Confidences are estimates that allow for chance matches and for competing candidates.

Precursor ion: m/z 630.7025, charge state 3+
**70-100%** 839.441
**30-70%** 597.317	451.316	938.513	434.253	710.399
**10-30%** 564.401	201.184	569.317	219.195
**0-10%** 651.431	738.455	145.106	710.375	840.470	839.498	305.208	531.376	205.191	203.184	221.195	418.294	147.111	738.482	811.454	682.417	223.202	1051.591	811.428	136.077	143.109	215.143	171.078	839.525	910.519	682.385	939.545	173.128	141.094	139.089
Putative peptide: (itraq8)-EYIEVITSSIK(itraq8) (prob. 0.99)
Calculated monoisotopic mass: 1889.0971 Da | Precursor mass error: -6.0 ppm | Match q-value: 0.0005 | From protein: BRICK1 subunit of SCAR/WAVE actin nucleating complex (BRK1, A0ABI7WZC4) | Position in protein: 20-30 | Order not shown by the fragments: none
Peak identities: 136.077 imm(Y) | 434.253 b1 | 451.316 y1 | 564.401 y2 | 569.317 a2 | 597.317 b2 | 651.431 y3 | 710.399 b3 | 738.455 y4 | 839.441 b4 | 910.519 a5 | 938.513 b5 | 1051.591 b6

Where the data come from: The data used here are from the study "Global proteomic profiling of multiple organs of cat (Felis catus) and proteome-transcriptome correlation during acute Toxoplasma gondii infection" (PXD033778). The sample comes from Felis catus. Sample details: time: 7 days post-infection. Proteolysis was carried out with trypsin. The data come from TripleTOF 5600.